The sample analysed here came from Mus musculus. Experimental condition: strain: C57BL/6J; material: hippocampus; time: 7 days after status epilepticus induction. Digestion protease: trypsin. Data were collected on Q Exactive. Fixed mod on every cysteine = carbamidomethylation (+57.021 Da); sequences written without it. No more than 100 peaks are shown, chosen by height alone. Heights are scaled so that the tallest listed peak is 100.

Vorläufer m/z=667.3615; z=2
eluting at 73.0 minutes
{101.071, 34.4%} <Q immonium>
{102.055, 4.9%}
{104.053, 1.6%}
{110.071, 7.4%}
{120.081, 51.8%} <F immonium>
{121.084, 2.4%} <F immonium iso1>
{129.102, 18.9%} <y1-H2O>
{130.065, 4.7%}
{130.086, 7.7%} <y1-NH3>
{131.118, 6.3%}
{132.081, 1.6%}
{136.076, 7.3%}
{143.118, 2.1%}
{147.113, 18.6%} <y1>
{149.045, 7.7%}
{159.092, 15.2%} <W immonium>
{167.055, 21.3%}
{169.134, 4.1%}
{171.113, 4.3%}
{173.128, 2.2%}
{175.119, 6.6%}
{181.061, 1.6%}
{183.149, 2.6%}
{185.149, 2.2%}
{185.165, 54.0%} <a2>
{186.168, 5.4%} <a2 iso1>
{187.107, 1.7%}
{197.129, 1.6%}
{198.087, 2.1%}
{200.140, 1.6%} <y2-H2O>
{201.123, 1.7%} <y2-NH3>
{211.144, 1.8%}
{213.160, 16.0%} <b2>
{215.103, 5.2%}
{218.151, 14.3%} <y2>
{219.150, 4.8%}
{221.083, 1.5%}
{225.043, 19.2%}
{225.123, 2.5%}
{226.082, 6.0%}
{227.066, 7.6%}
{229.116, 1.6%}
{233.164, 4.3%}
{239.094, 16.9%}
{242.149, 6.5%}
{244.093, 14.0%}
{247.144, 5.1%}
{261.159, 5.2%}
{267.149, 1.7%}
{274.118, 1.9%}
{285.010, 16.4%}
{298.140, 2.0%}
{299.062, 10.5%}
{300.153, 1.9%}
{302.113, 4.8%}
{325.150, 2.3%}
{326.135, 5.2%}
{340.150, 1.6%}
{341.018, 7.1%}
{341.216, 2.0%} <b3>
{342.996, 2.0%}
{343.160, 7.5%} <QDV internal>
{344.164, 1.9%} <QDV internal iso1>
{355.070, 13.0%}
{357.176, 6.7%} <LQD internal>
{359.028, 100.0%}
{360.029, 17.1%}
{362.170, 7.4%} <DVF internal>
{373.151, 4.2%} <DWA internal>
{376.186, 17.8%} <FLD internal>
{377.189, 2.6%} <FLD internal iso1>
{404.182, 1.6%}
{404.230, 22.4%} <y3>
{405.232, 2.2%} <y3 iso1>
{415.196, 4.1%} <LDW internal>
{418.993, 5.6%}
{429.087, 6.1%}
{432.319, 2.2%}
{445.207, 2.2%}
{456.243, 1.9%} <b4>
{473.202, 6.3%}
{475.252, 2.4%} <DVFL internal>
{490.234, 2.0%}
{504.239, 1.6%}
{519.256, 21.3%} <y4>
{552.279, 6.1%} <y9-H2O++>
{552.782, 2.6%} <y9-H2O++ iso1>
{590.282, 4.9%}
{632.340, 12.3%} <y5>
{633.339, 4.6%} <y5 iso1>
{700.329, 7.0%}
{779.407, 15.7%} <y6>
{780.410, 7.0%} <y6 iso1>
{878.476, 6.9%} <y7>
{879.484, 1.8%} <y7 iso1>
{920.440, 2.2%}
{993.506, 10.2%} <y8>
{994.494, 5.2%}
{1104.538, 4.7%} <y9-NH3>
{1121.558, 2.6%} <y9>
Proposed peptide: VLQDVFLDWAK
Match probability: 0.99
Also possible: nothing close
PTMs: none
Precursor mass error: +0.5 ppm
Backbone bonds with an ion: 9 of 10
Source protein: Cholesterol 24-hydroxylase (Cyp46a1, Q9WVK8)